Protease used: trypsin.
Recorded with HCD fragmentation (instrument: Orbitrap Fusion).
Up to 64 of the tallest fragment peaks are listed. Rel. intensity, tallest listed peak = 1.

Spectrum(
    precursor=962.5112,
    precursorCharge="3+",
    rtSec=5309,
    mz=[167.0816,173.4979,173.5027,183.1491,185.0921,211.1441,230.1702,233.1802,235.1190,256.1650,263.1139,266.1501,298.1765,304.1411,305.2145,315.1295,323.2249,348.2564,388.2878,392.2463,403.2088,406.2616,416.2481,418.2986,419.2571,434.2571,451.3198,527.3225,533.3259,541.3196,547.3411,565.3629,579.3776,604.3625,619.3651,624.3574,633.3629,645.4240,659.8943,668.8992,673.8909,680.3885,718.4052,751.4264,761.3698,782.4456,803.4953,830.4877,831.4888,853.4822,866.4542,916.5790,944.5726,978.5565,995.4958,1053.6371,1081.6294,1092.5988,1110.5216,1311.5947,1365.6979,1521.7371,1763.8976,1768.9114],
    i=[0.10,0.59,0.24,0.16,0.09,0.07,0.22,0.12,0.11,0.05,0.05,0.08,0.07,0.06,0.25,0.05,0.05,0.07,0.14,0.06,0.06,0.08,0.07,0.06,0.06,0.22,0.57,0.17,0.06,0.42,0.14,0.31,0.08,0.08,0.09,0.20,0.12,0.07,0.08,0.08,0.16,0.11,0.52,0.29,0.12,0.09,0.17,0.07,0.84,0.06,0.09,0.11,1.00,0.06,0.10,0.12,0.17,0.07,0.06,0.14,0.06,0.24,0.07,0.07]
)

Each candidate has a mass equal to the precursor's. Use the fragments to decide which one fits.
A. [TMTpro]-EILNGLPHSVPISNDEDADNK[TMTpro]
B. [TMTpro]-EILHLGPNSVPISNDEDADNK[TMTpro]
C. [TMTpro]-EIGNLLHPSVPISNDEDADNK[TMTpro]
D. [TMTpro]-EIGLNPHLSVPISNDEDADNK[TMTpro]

The answer is C, [TMTpro]-EIGNLLHPSVPISNDEDADNK[TMTpro]. Number of matched b and y ions: 15 for A, 14 for B, 19 for C and 15 for D.

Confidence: 99%
Matched peaks:
- 167.0816: int PS-H2O
- 183.1491: int PI-CO
- 185.0921: int PS
- 211.1441: int PI
- 235.1190: int HP
- 298.1765: int PIS
- 305.2145: tag ion
- 406.2616: a1+
- 434.2571: b1+
- 451.3198: y1+
- 541.3196: b7++
- 547.3411: b2+
- 565.3629: y2+
- 604.3625: b3+
- 624.3574: b9-H2O++
- 633.3629: b9++
- 673.8909: b10-H2O++
- 680.3885: y3+
- 718.4052: b4+
- 751.4264: y4+
- 761.3698: y11++
- 803.4953: a5+
- 831.4888: b5+
- 866.4542: y5+
- 916.5790: a6+
- 944.5726: b6+
- 995.4958: y6+
- 1053.6371: a7+
- 1081.6294: b7+
- 1110.5216: y7+
- 1311.5947: y9+
- 1521.7371: y11+